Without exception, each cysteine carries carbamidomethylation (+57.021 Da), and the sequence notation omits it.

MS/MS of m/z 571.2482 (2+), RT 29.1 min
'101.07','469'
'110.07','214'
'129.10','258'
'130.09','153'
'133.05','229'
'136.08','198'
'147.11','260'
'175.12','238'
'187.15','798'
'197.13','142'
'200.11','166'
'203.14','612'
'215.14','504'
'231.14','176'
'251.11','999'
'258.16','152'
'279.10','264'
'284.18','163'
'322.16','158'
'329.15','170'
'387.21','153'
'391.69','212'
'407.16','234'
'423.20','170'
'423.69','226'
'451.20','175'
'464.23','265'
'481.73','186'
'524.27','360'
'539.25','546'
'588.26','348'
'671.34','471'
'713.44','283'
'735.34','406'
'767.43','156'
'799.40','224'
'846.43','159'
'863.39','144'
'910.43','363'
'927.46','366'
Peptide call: DYQFHEM(+15.99)R
Certainty: 99%
Modified residues: oxidation on M7
Molecular formula: C49H68N14O16S
Theoretical neutral mass: 1140.4658 Da
Precursor mass error: +14.0 ppm
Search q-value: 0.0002
Precursor neutral mass: 1140.482 Da
Residues the ladder does not order: D1-Y2
Marked peaks: 175.12 y1+ | 322.16 y2+ | 451.20 y3+ | 588.26 y4+ | 735.34 y5+ | 863.39 y6+ | 279.10 b2+ | 407.16 b3+ | 258.16 y2-CH4SO+ | 387.21 y3-CH4SO+ | 524.27 y4-CH4SO+ | 671.34 y5-CH4SO+ | 799.40 y6-CH4SO+ | 423.20 y6-H2O++ | 423.69 y6-NH3++ | 251.11 a2+ | 539.25 prec-CH4SO++ | 101.07 immonium Q | 110.07 immonium H | 136.08 immonium Y

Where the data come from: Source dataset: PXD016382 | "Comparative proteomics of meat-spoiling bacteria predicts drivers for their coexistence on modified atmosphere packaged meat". The peptides result from digestion with trypsin. Spectra were acquired by HCD fragmentation; the instrument was Q Exactive HF-X.